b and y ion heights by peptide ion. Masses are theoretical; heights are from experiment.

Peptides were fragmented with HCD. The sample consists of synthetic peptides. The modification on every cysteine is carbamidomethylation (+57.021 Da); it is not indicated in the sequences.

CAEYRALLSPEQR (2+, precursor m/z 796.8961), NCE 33
[175.119, 74] y1; [232.075, 22] b2; [303.178, 89] y2; [361.118, 26] b3; [529.273, 27] y4
[581.290, 9] b10(2+); [616.305, 31] y5; [616.841, 100] y10(2+); [680.282, 11] b5; [729.389, 28] y6
[842.473, 23] y7; [913.510, 35] y8; [977.487, 30] b8; [1064.519, 44] b9; [1290.615, 46] b11
[1418.673, 22] b12

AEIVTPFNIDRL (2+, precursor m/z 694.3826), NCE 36
[201.087, 65] b2; [288.203, 20] y2; [314.171, 36] b3; [403.230, 4] y3; [413.239, 3] b4
[437.743, 10] y7(2+); [488.267, 3] y8(2+); [514.287, 2] b5; [516.314, 4] y4; [630.357, 10] y5
[777.425, 12] y6; [874.478, 100] y7; [975.526, 57] y8; [1074.594, 43] y9; [1187.678, 9] y10

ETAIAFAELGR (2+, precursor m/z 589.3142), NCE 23
[175.119, 3] y1; [231.098, 23] b2; [232.140, 20] y2; [273.156, 1] y5(2+); [302.135, 65] b3
[345.224, 17] y3; [346.690, 2] y6(2+); [382.208, 5] y7(2+); [415.219, 36] b4; [438.751, 10] y8(2+)
[474.267, 34] y4; [474.269, 34] y9(2+); [486.256, 20] b5; [524.793, 2] y10(2+); [545.304, 54] y5
[633.324, 4] b6; [692.373, 71] y6; [704.361, 2] b7; [763.410, 100] y7; [833.404, 1] b8
[876.494, 17] y8; [946.488, 1] b9; [947.531, 17] y9; [1003.509, 1] b10; [1048.579, 1] y10